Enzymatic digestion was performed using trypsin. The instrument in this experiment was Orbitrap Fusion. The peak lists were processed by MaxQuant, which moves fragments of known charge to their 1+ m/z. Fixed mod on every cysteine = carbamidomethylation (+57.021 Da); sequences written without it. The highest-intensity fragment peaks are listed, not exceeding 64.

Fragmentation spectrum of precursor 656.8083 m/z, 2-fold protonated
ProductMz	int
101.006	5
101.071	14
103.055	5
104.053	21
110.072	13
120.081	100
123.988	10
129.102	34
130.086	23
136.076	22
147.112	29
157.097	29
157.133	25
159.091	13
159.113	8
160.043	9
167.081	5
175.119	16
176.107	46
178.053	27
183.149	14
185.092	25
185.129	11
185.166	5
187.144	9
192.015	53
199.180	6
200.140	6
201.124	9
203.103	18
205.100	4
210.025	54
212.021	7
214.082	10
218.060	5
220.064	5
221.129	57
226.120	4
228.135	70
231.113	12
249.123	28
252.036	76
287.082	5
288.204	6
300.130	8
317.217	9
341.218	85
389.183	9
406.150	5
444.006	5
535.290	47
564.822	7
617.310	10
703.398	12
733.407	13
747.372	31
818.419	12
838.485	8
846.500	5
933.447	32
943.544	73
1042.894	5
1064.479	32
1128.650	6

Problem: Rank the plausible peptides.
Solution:
1) FTMDDGLSEAVK: near certain, 99%

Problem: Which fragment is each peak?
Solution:
* 104.053 = imm(M)
* 120.081 = imm(F)
* 129.102 = y(1)-H2O
* 130.086 = y(1)-NH3
* 147.112 = y(1)
* 221.129 = a(2)
* 231.113 = b(2)-H2O
* 249.123 = b(2)
* 317.217 = y(3)
* 703.398 = y(7)
* 818.419 = y(8)
* 933.447 = y(9)
* 1064.479 = y(10)

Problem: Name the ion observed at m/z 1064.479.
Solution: mz=1064.479; ion=y(10); description=the last 10 residues (MDDGLSEAVK), charge 1+

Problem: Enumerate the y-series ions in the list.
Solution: y1, y3, y7, y8, y9 and y10.

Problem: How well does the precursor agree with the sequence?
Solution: The deviation from the calculated m/z of 656.8081 is +0.3 ppm.

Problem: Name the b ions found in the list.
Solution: b2.